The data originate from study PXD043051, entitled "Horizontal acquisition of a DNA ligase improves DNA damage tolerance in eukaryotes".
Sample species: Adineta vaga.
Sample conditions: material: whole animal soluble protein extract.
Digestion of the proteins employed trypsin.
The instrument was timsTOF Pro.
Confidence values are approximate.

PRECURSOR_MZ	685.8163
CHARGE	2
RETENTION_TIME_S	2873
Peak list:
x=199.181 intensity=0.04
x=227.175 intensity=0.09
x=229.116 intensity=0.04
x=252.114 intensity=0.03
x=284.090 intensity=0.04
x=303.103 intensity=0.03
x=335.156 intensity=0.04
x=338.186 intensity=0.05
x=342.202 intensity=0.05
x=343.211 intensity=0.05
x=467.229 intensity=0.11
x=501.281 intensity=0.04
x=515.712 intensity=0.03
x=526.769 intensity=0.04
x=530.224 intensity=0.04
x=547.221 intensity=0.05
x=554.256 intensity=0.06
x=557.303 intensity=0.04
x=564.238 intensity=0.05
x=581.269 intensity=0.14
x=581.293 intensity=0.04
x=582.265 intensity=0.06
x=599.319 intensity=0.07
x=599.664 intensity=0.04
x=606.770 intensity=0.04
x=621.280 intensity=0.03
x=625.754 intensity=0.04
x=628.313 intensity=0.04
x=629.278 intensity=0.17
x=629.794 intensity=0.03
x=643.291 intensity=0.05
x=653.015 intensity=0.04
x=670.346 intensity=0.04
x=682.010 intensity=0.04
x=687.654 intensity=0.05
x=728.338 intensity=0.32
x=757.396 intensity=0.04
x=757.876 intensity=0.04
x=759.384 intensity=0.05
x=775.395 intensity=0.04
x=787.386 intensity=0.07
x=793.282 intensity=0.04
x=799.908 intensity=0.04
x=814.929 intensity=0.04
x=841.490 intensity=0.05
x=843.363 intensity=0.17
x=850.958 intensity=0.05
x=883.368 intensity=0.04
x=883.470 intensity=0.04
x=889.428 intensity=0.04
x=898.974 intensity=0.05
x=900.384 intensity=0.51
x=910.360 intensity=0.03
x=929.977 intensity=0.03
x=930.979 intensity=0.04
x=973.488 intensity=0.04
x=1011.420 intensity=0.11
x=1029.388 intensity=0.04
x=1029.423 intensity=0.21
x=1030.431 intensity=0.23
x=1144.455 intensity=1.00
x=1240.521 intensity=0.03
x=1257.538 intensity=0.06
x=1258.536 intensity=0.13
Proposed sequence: ILDEGDFNEYR - near certain
Mods: none | Calculated monoisotopic mass: 1369.6150 Da | Share of listed intensity explained: 64% | Backbone bonds with an ion: 9 of 10 | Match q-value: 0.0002 | Residues the ladder does not order: Y10-R11
Marked peaks:
338.19	y2
467.23	y3
581.27	y4
728.34	y5
843.36	y6
900.38	y7
1029.42	y8
1144.46	y9
1257.54	y10
629.28	y10++
227.18	b2
342.20	b3
643.29	b6
564.24	y4-NH3
883.37	y7-NH3
1011.42	y8-H2O
1240.52	y10-NH3
199.18	a2
229.12	internal LD
1030.43	y8 M+1